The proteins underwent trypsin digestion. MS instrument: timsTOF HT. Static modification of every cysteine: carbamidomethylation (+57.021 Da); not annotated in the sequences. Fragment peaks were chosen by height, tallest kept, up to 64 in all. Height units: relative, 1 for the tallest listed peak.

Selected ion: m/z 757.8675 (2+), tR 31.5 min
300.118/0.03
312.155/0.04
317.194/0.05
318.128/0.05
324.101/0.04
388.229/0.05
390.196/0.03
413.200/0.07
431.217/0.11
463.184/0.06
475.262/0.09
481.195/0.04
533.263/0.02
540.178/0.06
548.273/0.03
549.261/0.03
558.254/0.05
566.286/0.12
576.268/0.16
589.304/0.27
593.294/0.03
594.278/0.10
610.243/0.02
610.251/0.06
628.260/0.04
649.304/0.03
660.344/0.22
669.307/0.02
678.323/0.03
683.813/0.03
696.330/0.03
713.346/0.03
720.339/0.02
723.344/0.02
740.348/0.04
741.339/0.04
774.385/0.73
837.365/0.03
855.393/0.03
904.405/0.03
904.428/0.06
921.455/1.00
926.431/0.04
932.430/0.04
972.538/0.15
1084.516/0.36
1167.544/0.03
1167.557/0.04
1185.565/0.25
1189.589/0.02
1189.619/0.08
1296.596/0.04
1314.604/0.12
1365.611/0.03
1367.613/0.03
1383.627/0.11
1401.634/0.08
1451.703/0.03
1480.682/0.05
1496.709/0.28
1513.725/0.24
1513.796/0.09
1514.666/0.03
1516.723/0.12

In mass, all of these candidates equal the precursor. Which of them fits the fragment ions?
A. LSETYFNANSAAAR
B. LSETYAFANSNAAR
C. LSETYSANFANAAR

Answer A: LSETYFNANSAAAR. Looking at matched b and y ions, we get 17 for A, 9 for B and 9 for C.

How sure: almost certain
Ions assigned: internal SET-18 300.118, b3-18 312.155, y3 317.194, internal SET 318.128, y4 388.229, b4-18 413.200, b4 431.217, y5 475.262, internal SETY 481.195, a5 566.286, b5-18 576.268, y6 589.304, y11^2 593.294, b5 594.278, y12-17^2 649.304, y7 660.344, a6 713.346, b6-18 723.344, b6 741.339, y8 774.385, b7-18 837.365, b7 855.393, y9-17 904.428, y9 921.455, b8 926.431, y10 1084.516, y11-18 1167.557, y11 1185.565, y12-18 1296.596, y12 1314.604, y13-18 1383.627, y13 1401.634